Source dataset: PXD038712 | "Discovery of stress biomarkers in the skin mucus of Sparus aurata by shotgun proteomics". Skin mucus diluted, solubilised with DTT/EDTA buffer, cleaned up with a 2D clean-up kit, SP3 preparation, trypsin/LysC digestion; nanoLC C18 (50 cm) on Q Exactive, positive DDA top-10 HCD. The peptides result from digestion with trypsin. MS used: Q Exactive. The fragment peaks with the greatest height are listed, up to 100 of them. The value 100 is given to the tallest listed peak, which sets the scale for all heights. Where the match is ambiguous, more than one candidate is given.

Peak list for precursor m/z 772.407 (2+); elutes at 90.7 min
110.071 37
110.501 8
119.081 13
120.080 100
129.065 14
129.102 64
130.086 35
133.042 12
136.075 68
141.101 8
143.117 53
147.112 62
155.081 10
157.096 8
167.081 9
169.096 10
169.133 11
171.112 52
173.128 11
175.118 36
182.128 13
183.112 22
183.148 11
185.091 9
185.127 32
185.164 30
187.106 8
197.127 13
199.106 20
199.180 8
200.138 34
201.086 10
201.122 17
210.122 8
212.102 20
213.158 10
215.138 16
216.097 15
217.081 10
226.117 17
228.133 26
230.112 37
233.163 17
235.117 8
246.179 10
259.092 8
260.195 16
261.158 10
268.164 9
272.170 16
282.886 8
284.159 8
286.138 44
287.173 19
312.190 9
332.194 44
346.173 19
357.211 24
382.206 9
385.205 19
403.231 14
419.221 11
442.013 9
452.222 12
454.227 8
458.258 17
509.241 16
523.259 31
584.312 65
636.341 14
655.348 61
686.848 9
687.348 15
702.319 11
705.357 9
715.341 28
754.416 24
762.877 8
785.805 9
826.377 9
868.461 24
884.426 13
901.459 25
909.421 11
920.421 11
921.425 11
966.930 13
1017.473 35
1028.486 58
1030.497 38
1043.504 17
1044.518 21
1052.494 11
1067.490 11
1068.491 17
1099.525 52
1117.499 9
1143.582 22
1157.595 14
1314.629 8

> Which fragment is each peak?
175.118 y1, 272.170 y2, 584.312 y5, 655.348 y6, 754.416 y7, 868.461 y8, 1028.486 y9, 1099.525 y10, 185.127 b2, 332.194 b3, 268.164 internal VAP, 382.206 internal NVAP, 403.231 internal AFLA, 120.080 imm. F, 133.042 imm. C(cam)

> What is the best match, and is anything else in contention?
LAFLAC(cam)NVAPTNPR
Estimated probability: 99%
Next best: -

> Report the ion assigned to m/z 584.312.
The ion observed at m/z 584.312 is y5. It represents the last 5 residues (PTNPR), charge 1+.

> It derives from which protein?
DNA replication licensing factor MCM6 (MCM6, A0A671TUN1), residues 298 to 311.